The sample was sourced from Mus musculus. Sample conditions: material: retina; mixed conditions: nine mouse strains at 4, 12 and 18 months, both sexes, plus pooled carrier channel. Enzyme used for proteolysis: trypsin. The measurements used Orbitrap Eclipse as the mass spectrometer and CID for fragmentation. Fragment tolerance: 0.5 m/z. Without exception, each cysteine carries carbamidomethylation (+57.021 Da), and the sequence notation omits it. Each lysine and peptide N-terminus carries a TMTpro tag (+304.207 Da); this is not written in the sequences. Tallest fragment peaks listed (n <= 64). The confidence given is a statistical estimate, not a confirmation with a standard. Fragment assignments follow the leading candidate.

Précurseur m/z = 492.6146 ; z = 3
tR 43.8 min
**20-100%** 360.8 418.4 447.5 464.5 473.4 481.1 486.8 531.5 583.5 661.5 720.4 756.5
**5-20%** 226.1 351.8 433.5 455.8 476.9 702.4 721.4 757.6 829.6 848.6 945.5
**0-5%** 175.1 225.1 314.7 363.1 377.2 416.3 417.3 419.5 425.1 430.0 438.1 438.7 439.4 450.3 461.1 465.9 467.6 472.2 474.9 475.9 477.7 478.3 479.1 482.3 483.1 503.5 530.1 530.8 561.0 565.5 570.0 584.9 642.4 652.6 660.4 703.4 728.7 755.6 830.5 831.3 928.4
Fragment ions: 531.5 b2, 583.5 y5, 473.4 y8^2, 486.8 prec-18^3, 756.5 b4, 720.4 y6, 360.8 y6^2, 447.5 b5^2, 418.4 b1, 464.5 y8-18^2, 351.8 y6-18^2, 721.4 y6 M+1, 757.6 b4 M+1, 945.5 y8, 848.6 y7, 702.4 y6-18, 478.3 y4-18, 503.5 a2, 570.0 b8^2, 419.5 b1 M+1
Rank 1: LIPQHSGTYR (0.99)
Chemical formula: C60[13C]7H107N17[15N]2O18 | Calculated mass: 1474.8217 Da | Precursor mass error: +0.2 ppm | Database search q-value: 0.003 | Order not fixed by the main ion series: S6-T8, Y9-R10